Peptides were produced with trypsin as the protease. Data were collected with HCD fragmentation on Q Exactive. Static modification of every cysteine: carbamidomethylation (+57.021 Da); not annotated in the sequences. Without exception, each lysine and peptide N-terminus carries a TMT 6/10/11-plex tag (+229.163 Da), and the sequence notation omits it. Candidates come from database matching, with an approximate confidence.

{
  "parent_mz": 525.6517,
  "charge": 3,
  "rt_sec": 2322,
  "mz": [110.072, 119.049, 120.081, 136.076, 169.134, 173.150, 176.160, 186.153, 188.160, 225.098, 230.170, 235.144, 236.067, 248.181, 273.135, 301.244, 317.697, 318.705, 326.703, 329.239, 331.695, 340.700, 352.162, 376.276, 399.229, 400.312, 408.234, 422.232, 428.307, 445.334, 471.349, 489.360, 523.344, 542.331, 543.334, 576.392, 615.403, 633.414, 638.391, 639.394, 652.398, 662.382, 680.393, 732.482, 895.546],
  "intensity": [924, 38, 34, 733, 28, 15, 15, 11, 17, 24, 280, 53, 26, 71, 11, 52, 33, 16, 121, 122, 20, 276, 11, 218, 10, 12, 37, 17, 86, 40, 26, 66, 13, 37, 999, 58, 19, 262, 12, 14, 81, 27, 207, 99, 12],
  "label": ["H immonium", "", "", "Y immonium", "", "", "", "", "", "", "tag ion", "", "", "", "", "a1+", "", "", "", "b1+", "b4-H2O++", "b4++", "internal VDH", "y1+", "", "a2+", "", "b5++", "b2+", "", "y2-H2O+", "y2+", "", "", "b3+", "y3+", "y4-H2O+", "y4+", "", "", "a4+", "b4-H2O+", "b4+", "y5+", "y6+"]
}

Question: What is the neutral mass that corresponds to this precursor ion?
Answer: Using (m/z − 1.00728) × 3, the mass is 1573.933 Da.

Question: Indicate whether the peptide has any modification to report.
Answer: None to report.

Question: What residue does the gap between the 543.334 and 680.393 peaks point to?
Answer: The gap comes to 137.059. The residue that fits is histidine (H), residue mass 137.059.

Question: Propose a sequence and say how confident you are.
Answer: VVDHYVGSLK - probable, 90%

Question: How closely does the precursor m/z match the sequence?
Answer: Calculation gives m/z 525.6484, hence an error of +6.3 ppm.